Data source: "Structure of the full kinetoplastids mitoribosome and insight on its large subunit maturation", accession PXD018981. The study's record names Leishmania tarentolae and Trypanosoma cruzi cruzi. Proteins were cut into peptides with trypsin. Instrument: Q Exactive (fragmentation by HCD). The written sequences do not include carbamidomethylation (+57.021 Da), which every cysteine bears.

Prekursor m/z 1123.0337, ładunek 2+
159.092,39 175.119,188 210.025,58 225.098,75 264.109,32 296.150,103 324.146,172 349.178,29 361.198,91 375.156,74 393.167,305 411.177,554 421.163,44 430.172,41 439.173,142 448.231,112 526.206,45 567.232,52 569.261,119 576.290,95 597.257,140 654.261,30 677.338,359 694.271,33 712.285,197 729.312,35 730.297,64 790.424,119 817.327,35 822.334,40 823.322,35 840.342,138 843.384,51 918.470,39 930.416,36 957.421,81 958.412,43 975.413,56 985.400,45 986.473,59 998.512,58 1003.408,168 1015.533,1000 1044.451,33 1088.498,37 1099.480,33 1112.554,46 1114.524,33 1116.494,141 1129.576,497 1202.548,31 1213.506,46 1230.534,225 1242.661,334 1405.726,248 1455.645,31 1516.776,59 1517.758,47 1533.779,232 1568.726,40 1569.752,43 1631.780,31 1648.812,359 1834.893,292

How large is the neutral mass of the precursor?
2244.053 Da, found by subtracting 1.00728 from the m/z and multiplying the difference by 2.

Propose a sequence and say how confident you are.
WSHWDQYLNPQITQSWR 98%

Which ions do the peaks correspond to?
1015.533,y8
411.177,b3
1129.576,y9
677.338,y5
1648.812,y13
1242.661,y10
393.167,b3-H2O
1834.893,y14
1405.726,y11
1533.779,y12
1230.534,b9
712.285,b5
175.119,y1
324.146,internal HW
1003.408,b7
439.173,internal HWD
1116.494,b8
597.257,b4
840.342,b6
790.424,y6
569.261,a4
448.231,y3
296.150,internal HW-CO
576.290,y4
361.198,y2
225.098,internal SH
986.473,y15²⁺
998.512,y8-NH3
975.413,a7
567.232,internal HWDQ
1112.554,y9-NH3
1213.506,b9-NH3
526.206,internal SHWD
985.400,b7-H2O
430.172,internal WDQ
822.334,b6-H2O
1568.726,b12
159.092,imm. W
1088.498,a8
823.322,b6-NH3
1114.524,precursor-NH3²⁺
694.271,b5-H2O
1455.645,b11
1631.780,y13-NH3

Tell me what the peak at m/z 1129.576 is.
The signal at m/z 1129.576 is annotated y9: the last 9 residues (NPQITQSWR), charge 1+.

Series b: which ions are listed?
b3, b4, b5, b6, b7, b8, b9, b11 and b12.

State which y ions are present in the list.
y1, y2, y3, y4, y5, y6, y8, y9, y10, y11, y12, y13, y14 and y15.